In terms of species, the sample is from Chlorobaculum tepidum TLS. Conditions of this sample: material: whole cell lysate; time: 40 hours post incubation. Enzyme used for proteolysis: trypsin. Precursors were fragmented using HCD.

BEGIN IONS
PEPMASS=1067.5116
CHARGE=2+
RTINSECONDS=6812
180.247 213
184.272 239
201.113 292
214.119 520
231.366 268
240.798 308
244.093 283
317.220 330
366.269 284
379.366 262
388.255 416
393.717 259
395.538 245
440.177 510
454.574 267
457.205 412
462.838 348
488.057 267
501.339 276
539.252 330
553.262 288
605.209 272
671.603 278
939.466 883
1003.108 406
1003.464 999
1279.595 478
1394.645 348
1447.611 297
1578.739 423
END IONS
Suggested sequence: VNAGDVLADSSSTDN[Deamidated]GELALGK, moderate
Neutral mass: 2133.009 Da
Annotated peaks: 317.220 y3; 388.255 y4; 501.339 y5; 553.262 y11(2+); 1279.595 y13; 1394.645 y14; 1578.739 y16; 214.119 b2; 457.205 b5; 1447.611 b15; 440.177 b5-NH3; 539.252 b6-NH3; 244.093 internal-AGD